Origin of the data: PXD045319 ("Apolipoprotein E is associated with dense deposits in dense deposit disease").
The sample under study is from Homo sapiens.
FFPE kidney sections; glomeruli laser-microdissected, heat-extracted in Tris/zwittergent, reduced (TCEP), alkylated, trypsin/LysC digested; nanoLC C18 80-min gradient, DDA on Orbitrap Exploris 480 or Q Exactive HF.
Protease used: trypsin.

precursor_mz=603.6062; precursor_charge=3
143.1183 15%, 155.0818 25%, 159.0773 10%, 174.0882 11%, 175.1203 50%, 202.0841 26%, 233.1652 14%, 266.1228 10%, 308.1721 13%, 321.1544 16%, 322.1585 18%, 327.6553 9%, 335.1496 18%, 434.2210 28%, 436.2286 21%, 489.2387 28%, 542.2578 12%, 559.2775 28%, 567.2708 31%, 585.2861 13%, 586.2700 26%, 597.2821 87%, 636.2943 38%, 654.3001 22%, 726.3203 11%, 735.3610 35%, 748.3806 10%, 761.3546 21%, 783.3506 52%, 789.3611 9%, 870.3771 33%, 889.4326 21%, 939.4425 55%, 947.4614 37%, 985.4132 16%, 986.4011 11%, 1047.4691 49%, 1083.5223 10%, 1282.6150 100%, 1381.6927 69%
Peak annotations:
175.1203 → y1
335.1496 → y2
434.2210 → y3
597.2821 → y4
726.3203 → y5
783.3506 → y6
870.3771 → y7
985.4132 → y8
308.1721 → b2
436.2286 → b3
567.2708 → b4
654.3001 → b5
327.6553 → b5²⁺
939.4425 → b8
542.2578 → b10²⁺
636.2943 → b5-H2O
735.3610 → b6-H2O
143.1183 → a1
266.1228 → int. HQ
Candidate: [+57.0215]-LHQMSVADSGEYVC[+57.0215]R
Conf.: 65%
Lower-ranked matches: LH[+57.0215]QMSVADSGEYVC[+57.0215]R (confidence 5%)
Precursor neutral mass: 1807.797 Da